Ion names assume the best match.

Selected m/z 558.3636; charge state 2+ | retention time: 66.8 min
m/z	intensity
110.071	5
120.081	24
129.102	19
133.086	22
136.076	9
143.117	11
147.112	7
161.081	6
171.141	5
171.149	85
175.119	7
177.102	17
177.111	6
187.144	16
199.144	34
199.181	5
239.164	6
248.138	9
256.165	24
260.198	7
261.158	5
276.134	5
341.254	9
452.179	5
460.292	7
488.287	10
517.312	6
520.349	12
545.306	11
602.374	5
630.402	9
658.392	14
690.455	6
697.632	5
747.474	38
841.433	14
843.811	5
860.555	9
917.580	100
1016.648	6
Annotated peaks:
- 120.081: immonium F
- 129.102: y1-H2O
- 147.112: y1
- 171.149: a2
- 199.144: b2
- 256.165: b3
- 260.198: y2
- 261.158: int(IF)
- 520.349: y4
- 690.455: y6
- 747.474: y7
- 860.555: y8
- 917.580: y9
- 1016.648: y10
Match: VVGLGGIFLIK (confidence 0.99)
Modified residues: none
Monoisotopic mass: 1114.7114 Da
Explained intensity: 62%
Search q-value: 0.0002
Protein: GH07301p (CT9987, Q9W0J9)
Residues: 208-218
Neutral mass: 1114.713 Da

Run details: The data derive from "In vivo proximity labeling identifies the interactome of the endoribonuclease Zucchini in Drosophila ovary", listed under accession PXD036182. The sample derives from Drosophila melanogaster. Conditions of this sample: material: ovary; extract: streptavidin-enriched biotinylated peptides. Proteins were cut into peptides with trypsin. MS2 spectra: HCD, acquired on Orbitrap Eclipse.